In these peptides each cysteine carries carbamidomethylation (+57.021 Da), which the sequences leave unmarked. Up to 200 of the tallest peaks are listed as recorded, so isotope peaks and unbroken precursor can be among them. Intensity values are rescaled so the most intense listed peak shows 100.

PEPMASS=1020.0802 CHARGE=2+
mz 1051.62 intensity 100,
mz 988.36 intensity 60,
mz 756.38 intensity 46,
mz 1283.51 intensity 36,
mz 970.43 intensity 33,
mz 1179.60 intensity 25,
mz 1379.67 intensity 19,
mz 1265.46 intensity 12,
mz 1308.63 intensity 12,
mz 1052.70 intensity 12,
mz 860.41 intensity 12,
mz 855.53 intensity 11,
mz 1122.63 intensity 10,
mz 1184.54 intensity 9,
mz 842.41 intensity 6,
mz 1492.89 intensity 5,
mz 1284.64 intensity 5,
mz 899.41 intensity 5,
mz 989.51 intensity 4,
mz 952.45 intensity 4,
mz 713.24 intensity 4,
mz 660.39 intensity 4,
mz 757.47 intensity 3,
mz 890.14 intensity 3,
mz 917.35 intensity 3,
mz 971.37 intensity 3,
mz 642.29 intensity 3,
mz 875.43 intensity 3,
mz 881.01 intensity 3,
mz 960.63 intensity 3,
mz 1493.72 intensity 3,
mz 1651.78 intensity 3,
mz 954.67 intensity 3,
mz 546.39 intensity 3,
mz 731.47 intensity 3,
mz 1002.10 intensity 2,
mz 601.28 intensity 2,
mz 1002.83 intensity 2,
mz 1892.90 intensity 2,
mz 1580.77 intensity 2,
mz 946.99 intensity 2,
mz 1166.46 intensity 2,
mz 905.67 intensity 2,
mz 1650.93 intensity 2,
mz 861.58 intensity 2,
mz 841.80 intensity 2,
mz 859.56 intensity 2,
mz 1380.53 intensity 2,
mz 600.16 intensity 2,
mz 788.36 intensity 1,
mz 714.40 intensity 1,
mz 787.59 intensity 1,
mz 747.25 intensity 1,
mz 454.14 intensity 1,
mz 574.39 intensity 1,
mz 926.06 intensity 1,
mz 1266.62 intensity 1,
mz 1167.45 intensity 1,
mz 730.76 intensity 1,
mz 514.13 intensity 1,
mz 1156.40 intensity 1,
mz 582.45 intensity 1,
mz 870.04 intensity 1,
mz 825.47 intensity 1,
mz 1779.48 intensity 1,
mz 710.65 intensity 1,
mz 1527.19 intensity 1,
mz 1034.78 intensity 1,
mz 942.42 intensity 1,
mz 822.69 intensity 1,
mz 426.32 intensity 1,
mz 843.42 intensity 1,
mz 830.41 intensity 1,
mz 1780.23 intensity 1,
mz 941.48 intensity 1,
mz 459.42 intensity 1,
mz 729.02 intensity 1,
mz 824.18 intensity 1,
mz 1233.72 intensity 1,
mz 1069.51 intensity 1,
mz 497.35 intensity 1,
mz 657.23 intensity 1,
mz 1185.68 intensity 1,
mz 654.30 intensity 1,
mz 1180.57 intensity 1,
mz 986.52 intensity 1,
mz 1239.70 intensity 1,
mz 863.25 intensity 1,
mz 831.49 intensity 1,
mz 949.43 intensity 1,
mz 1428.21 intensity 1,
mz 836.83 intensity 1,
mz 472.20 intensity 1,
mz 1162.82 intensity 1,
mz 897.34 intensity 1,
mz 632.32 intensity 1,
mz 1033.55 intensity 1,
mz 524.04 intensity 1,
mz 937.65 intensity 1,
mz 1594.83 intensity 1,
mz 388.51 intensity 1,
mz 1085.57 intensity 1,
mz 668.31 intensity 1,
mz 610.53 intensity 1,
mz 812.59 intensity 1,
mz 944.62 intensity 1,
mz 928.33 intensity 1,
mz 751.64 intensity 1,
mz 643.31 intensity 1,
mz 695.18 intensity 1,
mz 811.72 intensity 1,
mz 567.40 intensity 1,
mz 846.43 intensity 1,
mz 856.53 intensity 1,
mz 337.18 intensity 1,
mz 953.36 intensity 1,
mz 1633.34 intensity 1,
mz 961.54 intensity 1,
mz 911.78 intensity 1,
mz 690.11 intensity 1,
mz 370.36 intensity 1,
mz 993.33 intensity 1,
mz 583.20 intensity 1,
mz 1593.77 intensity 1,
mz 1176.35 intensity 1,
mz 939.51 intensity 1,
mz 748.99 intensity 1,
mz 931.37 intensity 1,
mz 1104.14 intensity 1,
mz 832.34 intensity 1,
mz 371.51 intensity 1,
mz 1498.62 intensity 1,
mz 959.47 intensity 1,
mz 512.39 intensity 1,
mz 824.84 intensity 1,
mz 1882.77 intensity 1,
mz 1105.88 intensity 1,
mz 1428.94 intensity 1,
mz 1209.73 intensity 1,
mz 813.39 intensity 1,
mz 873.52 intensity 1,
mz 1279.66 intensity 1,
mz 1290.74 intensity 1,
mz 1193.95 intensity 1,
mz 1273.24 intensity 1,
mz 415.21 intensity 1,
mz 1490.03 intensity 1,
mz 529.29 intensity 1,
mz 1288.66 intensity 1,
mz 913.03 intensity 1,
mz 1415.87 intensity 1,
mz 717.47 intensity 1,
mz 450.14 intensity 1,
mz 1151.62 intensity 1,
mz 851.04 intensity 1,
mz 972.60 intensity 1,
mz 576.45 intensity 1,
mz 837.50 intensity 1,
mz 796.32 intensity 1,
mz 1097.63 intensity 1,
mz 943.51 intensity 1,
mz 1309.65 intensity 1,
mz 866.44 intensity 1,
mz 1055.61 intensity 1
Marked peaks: 546.39 [y5+], 660.39 [b6+], 713.24 [b7-H2O+], 731.47 [b7+], 756.38 [y7+], 757.47 [y7+ isotope], 842.41 [b8-H2O+], 855.53 [y8+], 856.53 [y8+ isotope], 860.41 [b8+], 861.58 [b8+ isotope], 881.01 [y18-H2O++], 890.14 [y18++], 899.41 [b9-H2O+], 917.35 [b9+], 954.67 [y9+], 970.43 [b10-H2O+], 988.36 [b10+], 989.51 [b10+ isotope], 1051.62 [y10+], 1052.70 [y10+ isotope], 1122.63 [y11+], 1179.60 [y12+], 1180.57 [y12+ isotope], 1184.54 [b12+], 1185.68 [b12+ isotope], 1283.51 [b13+], 1284.64 [b13+ isotope], 1308.63 [y13+], 1309.65 [y13+ isotope], 1379.67 [y14+], 1380.53 [y14+ isotope], 1492.89 [y15+], 1493.72 [b15+], 1580.77 [b16+], 1651.78 [b17+], 1892.90 [b19+]
Potential peptides: {"FIQGTIAEGAPVVPISAQLK": 0.99}
Modified residues: none | Monoisotopic mass: 2038.1463 Da | Mass error: -0.2 ppm | Backbone bonds with an ion: 14 of 19 | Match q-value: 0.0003 | Observed mass: 2038.146 Da | Order not shown by the fragments: F1-I2, Q3-T5, P14-I15, Q18-L19

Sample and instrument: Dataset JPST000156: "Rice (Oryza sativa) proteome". Sample origin: Oryza sativa. Conditions of this sample: material: undifferentiated cultured cells; extract: tryptic digest. The digest was prepared with trypsin. MS/MS acquired on LTQ Orbitrap. Fragment m/z values are accurate only to about 0.5.